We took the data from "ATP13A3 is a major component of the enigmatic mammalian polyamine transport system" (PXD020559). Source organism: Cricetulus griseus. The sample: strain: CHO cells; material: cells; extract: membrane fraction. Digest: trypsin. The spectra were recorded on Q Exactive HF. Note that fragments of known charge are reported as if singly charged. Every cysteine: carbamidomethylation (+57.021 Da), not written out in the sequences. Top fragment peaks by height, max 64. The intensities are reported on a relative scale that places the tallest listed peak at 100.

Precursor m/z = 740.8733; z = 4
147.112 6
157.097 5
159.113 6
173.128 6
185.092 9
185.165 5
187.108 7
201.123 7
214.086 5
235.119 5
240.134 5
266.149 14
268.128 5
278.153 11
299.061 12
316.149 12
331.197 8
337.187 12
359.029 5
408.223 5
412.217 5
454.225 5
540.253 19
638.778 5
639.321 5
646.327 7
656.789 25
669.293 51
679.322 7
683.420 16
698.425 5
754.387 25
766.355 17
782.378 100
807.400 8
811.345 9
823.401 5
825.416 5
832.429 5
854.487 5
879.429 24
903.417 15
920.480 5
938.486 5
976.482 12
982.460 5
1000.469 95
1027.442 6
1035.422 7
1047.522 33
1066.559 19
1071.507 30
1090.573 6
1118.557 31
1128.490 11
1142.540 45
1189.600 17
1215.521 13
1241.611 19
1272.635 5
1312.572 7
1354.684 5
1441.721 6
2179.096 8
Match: RPGNDELPPAAATGATSLVAAPHSSSSSPSK (confidence 99%)
Modifications: none
Formula: C124H202N38O46
Precursor error: +0.2 ppm
Matched intensity: 73%
Organism: Cricetulus griseus
Precursor neutral mass: 2959.464 Da
What each peak is: y(1)+ at 147.11 | y(3)-H2O++ at 157.10 | SL-CO internal at 173.13 | SP internal at 185.09 | SL internal at 201.12 | PH internal at 235.12 | PAA internal at 240.13 | PPA internal at 266.15 | y(3)+ at 331.20 | PPAA internal at 337.19 | PPAAA internal at 408.22 | PAAAT internal at 412.22 | b(5)+ at 540.25 | b(6)+ at 669.29 | y(7)+ at 679.32 | a(7)+ at 754.39 | y(8)+ at 766.36 | b(7)+ at 782.38 | y(17)++ at 807.40 | b(8)+ at 879.43 | y(9)+ at 903.42 | b(9)+ at 976.48 | y(10)-H2O+ at 982.46 | y(10)+ at 1000.47 | b(10)+ at 1047.52 | y(11)+ at 1071.51 | b(11)+ at 1118.56 | y(12)+ at 1142.54 | b(12)+ at 1189.60 | y(13)+ at 1241.61 | b(13)-H2O+ at 1272.64 | y(14)+ at 1354.68 | y(15)+ at 1441.72 | y(24)+ at 2179.10